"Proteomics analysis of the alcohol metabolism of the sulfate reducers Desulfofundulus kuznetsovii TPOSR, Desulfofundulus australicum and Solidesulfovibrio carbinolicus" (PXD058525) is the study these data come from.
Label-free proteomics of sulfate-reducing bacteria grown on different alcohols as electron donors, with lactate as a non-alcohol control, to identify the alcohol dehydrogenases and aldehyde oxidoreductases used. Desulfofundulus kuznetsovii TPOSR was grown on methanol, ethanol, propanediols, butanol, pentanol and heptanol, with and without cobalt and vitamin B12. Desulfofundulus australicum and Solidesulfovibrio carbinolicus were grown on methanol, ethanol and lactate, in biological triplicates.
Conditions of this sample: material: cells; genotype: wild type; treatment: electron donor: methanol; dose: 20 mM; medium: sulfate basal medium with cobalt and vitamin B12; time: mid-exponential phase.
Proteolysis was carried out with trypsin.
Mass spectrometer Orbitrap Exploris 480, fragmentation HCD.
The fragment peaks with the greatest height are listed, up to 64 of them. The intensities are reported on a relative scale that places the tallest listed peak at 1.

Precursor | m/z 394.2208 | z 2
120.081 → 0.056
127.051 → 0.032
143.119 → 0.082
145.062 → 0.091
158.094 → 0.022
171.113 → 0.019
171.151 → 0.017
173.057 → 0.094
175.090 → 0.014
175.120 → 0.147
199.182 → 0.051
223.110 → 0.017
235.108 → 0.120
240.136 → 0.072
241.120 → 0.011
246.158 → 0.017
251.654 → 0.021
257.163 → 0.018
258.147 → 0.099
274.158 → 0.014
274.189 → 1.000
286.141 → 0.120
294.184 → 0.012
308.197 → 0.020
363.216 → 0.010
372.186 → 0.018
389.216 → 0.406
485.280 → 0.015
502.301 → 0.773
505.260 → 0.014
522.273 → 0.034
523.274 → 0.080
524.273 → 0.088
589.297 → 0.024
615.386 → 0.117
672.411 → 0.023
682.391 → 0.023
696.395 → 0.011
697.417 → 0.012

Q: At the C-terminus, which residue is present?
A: Residue: arginine (R).

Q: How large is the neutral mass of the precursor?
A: The m/z less the proton mass (1.00728), all multiplied by 2, is 786.427 Da.

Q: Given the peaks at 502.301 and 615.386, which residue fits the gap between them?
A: Gap 113.085: leucine or isoleucine (L/I), residue mass 113.084.

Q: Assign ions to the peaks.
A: y2 at 274.189 | y4 at 502.301 | y3 at 389.216 | y1 at 175.120 | b3 at 286.141 | y5 at 615.386 | a3 at 258.147 | b2 at 173.057 | a2 at 145.062 | GL-CO internal at 143.119 | y6 at 672.411 | y1-NH3 at 158.094 | y4++ at 251.654 | y5++ at 308.197 | GL internal at 171.113 | y3-NH3 at 372.186 | y2-NH3 at 257.163

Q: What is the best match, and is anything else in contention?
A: DGLLDVR
Conf.: very high, 99%
Could also be: none close